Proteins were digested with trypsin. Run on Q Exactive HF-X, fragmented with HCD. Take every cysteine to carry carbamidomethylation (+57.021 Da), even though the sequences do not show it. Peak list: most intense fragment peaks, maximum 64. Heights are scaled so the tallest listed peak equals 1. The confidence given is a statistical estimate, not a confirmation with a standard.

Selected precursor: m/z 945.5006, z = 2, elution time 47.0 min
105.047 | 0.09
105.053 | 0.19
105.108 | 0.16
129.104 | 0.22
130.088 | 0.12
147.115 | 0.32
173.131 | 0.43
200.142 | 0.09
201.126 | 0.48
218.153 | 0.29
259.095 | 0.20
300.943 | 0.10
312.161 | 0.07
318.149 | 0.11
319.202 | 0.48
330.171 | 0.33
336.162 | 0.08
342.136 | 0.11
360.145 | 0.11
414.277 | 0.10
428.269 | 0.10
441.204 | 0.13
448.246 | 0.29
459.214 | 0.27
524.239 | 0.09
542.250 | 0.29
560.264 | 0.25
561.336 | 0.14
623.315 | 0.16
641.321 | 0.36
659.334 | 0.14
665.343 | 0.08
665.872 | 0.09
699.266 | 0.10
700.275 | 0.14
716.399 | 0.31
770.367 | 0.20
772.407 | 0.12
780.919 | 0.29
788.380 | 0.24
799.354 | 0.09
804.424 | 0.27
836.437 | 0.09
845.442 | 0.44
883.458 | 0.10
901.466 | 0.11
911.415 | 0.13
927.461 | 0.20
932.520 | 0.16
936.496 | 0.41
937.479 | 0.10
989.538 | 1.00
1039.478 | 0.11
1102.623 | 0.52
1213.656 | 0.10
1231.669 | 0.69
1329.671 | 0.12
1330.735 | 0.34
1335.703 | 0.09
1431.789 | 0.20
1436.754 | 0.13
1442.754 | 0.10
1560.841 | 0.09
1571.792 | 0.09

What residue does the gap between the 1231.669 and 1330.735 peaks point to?
Here the gap is 99.066, a match for valine (V) with its residue mass of 99.068.

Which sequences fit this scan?
SLEETVELGKNEIETAK (confidence 99%)

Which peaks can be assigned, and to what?
147.12: y1 | 218.15: y2 | 319.20: y3 | 448.25: y4 | 561.34: y5 | 804.42: y7 | 932.52: y8 | 989.54: y9 | 1102.62: y10 | 1231.67: y11 | 1330.74: y12 | 665.87: y12^2 | 1431.79: y13 | 716.40: y13^2 | 1560.84: y14 | 780.92: y14^2 | 845.44: y15^2 | 201.13: b2 | 330.17: b3 | 459.21: b4 | 560.26: b5 | 659.33: b6 | 788.38: b7 | 901.47: b8 | 1329.67: b12 | 665.34: b12^2 | 1442.75: b13 | 1571.79: b14 | 129.10: y1-H2O | 130.09: y1-NH3 | 200.14: y2-H2O | 1213.66: y11-H2O | 772.41: y14-NH3^2 | 836.44: y15-H2O^2 | 312.16: b3-H2O | 441.20: b4-H2O | 542.25: b5-H2O | 641.32: b6-H2O | 770.37: b7-H2O | 883.46: b8-H2O | 173.13: a2 | 936.50: precursor-H2O^2 | 259.10: int(EE) | 342.14: int(EET-H2O) | 360.15: int(EET)

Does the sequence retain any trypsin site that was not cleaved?
Number missed: 1, directly after K10.

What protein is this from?
Uncharacterized protein (CKN69_01245, A0A7Z8D0J4, Carnobacterium divergens), residues 172 to 188; it is shared, with other genes numbering 1.